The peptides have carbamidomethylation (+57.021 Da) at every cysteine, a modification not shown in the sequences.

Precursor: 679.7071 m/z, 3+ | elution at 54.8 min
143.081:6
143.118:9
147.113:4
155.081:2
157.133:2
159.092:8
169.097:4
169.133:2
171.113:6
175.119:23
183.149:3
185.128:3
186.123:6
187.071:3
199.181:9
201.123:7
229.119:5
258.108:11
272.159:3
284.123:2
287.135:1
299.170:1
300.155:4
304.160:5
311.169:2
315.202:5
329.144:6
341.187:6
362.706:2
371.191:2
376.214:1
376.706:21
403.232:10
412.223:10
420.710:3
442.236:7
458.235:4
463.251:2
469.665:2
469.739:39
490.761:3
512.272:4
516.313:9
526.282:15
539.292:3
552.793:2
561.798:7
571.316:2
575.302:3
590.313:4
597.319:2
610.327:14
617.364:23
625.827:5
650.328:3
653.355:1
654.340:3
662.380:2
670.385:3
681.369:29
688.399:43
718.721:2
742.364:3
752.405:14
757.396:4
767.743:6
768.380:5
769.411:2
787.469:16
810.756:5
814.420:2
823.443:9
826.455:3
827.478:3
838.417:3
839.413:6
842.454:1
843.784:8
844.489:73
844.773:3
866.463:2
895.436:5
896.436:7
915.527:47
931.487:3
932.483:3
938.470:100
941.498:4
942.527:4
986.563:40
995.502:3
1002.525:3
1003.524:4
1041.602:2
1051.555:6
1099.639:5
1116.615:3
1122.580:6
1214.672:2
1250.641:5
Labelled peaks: 143.081 int. AA, 143.118 a2, 157.133 int. IA-CO, 169.097 int. PA, 171.113 b2, 175.119 y1, 185.128 int. IA, 187.071 int. AD, 201.123 int. DI-CO, 229.119 int. DI, 258.108 int. AAD, 272.159 int. VAT, 284.123 int. DPA, 287.135 y2-NH3, 299.170 int. AAGV, 300.155 int. ADI, 304.160 y2, 311.169 int. PAAA, 329.144 int. AAAD, 341.187 b7^2+, 371.191 int. AADI, 376.706 b8^2+, 403.232 y3, 412.223 b9^2+, 442.236 b4, 469.739 b10^2+, 516.313 y4, 526.282 b11^2+, 539.292 b5, 552.793 b12-H2O^2+, 561.798 b12^2+, 597.319 b13^2+, 610.327 b6, 617.364 y5, 625.827 b14^2+, 670.385 y6-H2O, 681.369 b7, 688.399 y6, 752.405 b8, 787.469 y7, 823.443 b9, 844.489 y8, 915.527 y9, 938.470 b10, 986.563 y10, 1051.555 b11, 1099.639 y11, 1122.580 b12, 1214.672 y12, 1250.641 b14
Leading candidate: AVRDPAAAADIAAGVATLVER
Probability correct: 99%
Modifications: none; Molecular formula: C87H149N27O29; Calculated monoisotopic mass: 2036.1015 Da; Cleavages seen: 18 of 20; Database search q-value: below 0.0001; From protein: Serine hydroxymethyltransferase (glyA, Q0RDA3); Species: Frankia alni; Stretches of unproven order: A1-V2, R3-D4

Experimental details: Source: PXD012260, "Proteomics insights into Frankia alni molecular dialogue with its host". The biological material was derived from Frankia alni ACN14a. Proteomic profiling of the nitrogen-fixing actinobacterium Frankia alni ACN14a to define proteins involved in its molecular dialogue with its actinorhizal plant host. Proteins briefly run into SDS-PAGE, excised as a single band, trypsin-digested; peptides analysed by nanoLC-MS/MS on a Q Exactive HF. Sample conditions: strain: ACN14a. The enzyme used for digestion was trypsin.